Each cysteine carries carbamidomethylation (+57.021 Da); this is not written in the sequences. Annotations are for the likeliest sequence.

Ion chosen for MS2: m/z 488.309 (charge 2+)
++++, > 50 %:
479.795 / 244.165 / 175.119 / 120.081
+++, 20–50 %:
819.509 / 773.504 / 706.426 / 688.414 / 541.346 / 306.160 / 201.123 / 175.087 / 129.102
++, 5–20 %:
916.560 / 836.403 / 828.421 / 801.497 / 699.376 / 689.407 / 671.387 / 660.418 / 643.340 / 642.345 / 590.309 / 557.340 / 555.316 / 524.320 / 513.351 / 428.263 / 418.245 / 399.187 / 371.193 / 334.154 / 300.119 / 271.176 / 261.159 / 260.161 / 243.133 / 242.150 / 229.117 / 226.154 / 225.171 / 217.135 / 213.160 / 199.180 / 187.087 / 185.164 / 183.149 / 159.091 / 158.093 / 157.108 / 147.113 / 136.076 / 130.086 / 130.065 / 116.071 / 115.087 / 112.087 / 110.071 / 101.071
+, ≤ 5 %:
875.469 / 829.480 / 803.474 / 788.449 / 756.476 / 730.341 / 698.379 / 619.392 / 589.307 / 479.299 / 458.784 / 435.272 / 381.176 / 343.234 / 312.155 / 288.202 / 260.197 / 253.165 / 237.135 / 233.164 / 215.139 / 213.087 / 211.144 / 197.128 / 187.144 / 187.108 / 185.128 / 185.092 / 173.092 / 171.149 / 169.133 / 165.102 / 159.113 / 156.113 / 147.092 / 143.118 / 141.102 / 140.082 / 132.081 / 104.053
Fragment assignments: y1 +R at 175.119, y2 +L at 288.202, y3 +F at 435.272, y5 +AI at 619.392, y6 +S at 706.426, y7 +L at 819.509, b4 at 428.263, b5 +I at 541.346, b5²⁺ at 271.176, b6 +F at 688.414, b7 +L at 801.497, y1-H2O at 157.108, y1-NH3 at 158.093, y3-NH3 at 418.245, b2-NH3 at 253.165, b5-NH3 at 524.320, b6-NH3 at 671.387, a5 at 513.351, a6 at 660.418, a7 at 773.504, precursor-H2O²⁺ at 479.299, precursor-NH3²⁺ at 479.795, immonium R-NH3 at 112.087, immonium F at 120.081
First choice: RLSAIFLR
P(correct): 0.99
Molecular formula: C45H78N14O10 | Explained intensity: 43% | Cleavages seen: 7 of 7 | Protein match: Protein polybromo-1 (PBRM1, Q86U86) | Location: 679-686 | Neutral mass: 974.603 Da | Order not shown by the fragments: none

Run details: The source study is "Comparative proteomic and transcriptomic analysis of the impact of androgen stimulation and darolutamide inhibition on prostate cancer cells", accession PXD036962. Sample origin: Homo sapiens. Sample conditions: strain: VCaP; material: prostate cancer cell line. The enzyme used for digestion was trypsin. Spectra were acquired by HCD fragmentation; the instrument was Q Exactive Plus.